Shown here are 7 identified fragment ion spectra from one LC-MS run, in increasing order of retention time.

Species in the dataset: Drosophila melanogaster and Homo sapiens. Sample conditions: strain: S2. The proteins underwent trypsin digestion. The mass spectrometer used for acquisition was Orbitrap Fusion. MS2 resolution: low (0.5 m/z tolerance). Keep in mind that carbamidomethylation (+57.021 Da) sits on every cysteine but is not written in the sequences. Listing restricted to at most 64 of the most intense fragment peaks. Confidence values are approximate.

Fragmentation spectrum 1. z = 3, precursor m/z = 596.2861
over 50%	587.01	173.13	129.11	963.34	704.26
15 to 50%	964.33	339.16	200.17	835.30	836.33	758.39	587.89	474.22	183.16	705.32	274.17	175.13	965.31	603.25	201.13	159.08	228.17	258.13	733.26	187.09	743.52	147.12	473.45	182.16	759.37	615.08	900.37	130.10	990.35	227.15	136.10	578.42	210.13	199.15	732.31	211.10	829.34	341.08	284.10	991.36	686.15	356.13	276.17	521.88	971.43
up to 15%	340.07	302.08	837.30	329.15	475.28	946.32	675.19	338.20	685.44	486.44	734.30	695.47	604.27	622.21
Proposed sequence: DGEDAADAAAAAPAKESVK
Match confidence: almost certain
Monoisotopic mass: 1785.8381 Da | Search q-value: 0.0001
Interpreted peaks:
147.12	y1
758.39	y7
829.34	y8
900.37	y9
971.43	y10
486.44	y10^2
521.88	y11^2
615.08	y13^2
686.15	y15^2
743.52	y16^2
173.13	b2
302.08	b3
129.11	y1-H2O
228.17	y2-H2O
284.10	b3-H2O
274.17	a3
759.37	y7+i

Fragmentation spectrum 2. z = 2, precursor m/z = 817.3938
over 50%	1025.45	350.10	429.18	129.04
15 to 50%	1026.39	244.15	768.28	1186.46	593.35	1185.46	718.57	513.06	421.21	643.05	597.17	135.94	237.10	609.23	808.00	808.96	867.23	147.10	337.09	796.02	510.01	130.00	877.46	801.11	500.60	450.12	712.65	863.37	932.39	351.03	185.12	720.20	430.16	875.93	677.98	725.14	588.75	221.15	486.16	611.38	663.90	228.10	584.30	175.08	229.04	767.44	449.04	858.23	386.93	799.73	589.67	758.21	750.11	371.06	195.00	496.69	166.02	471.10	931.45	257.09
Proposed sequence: YGEVCPANWKPGQK
Match confidence: highly likely
Monoisotopic mass: 1632.7719 Da | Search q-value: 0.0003
Interpreted peaks:
147.10	y1
429.18	y4
1025.45	y9
513.06	y9^2
1185.46	y10
593.35	y10^2
643.05	y11^2
221.15	b2
350.10	b3
449.04	b4
609.23	b5
129.04	y1-H2O
257.09	y2-H2O
421.21	a4
863.37	a8
351.03	b3+i
430.16	y4+i
1026.39	y9+i

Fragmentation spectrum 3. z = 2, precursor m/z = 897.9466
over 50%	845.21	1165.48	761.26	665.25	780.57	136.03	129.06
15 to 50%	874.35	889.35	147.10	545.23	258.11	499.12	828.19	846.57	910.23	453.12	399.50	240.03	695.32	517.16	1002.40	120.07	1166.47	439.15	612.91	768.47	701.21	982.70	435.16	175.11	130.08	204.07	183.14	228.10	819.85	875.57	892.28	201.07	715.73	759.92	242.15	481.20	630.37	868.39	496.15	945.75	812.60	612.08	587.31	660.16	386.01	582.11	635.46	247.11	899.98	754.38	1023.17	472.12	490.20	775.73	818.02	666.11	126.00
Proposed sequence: LSNSDIYQLTDNNVAK
Match confidence: almost certain
Monoisotopic mass: 1793.8796 Da | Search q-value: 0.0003
Interpreted peaks:
147.10	y1
545.23	y5
660.16	y6
761.26	y7
874.35	y8
1002.40	y9
1165.48	y10
201.07	b2
517.16	b5
129.06	y1-H2O
183.14	b2-H2O
499.12	b5-H2O
612.08	b6-H2O
136.03	immonium Y
1166.47	y10+i

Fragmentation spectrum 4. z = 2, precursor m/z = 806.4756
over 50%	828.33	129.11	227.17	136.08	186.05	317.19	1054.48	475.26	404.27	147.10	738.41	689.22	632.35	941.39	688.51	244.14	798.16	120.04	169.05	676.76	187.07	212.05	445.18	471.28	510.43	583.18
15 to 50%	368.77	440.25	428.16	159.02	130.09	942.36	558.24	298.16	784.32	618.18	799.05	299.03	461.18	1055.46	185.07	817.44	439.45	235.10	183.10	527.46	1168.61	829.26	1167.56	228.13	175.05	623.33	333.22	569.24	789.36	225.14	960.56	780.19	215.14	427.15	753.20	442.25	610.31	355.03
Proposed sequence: SRQEVLDLLLQGLK
Match confidence: almost certain
Monoisotopic mass: 1610.9356 Da | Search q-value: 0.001
Interpreted peaks:
147.10	y1
317.19	y3
445.18	y4
558.24	y5
784.32	y7
244.14	b2
828.33	b7
941.39	b8
1054.48	b9
1167.56	b10
427.15	y4-H2O
583.18	b5-NH3
829.26	b7+i
942.36	b8+i
1055.46	b9+i

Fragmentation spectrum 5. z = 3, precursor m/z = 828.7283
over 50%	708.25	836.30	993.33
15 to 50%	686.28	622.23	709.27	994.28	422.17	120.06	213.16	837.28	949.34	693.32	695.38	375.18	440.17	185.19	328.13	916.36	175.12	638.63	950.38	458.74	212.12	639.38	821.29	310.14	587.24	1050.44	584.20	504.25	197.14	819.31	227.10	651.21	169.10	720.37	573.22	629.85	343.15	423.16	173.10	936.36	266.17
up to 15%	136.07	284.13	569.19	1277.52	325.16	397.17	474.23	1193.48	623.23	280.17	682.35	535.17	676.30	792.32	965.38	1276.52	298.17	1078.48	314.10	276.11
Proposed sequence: DGSPNIDFFQSPETLQGFESIR
Match confidence: almost certain
Monoisotopic mass: 2483.1605 Da | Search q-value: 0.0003
Interpreted peaks:
175.12	y1
375.18	y3
504.25	y4
651.21	y5
708.25	y6
836.30	y7
949.34	y8
1050.44	y9
1276.52	y11
638.63	y11^2
682.35	y12^2
173.10	b2
584.20	b6
993.33	b9
819.31	y7-NH3
629.85	y11-H2O^2
965.38	a9
120.06	immonium F
709.27	y6+i
837.28	y7+i
994.28	b9+i

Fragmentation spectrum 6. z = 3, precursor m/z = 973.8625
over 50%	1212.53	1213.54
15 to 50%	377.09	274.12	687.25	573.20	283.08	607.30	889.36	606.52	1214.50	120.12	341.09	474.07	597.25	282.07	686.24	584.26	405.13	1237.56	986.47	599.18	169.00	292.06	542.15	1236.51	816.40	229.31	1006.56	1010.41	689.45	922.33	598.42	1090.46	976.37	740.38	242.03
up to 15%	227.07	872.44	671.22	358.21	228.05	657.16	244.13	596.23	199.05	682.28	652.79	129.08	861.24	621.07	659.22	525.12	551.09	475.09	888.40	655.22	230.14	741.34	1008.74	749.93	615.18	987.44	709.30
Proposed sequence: FSGLPANPLLTQQLQVPENWLVEAVR
Match confidence: highly likely
Monoisotopic mass: 2918.5654 Da | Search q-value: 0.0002
Interpreted peaks:
274.12	y2
474.07	y4
686.24	y6
872.44	y7
986.47	y8
1212.53	y10
292.06	b3
405.13	b4
687.25	b7
1010.41	b10
377.09	a4
659.22	a7
573.20	y5 or b6
987.44	y8+i
1213.54	y10+i

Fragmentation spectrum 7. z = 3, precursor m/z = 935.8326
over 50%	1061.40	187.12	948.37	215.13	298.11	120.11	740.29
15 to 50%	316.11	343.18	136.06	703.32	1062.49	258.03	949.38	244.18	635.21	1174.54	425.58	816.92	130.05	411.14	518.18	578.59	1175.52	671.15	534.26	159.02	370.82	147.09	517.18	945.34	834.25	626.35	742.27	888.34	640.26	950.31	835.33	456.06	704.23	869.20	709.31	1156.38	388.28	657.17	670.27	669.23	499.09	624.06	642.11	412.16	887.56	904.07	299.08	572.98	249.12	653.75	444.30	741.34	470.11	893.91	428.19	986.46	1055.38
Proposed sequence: TITISGNPDSVALAQYLINMSVELQK
Match confidence: almost certain
Monoisotopic mass: 2804.4630 Da | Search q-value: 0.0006
Interpreted peaks:
147.09	y1
388.28	y3
517.18	y4
703.32	y6
834.25	y7
948.37	y8
1061.40	y9
1174.54	y10
215.13	b2
316.11	b3
635.21	b13^2
130.05	y1-NH3
258.03	y2-NH3
298.11	b3-H2O
411.14	b4-H2O
670.27	b7-NH3
626.35	b13-H2O^2
187.12	a2
669.23	b7-H2O or y11^2
986.46	b10 or b19^2
136.06	immonium Y
704.23	y6+i
949.38	y8+i
1062.49	y9+i
1175.52	y10+i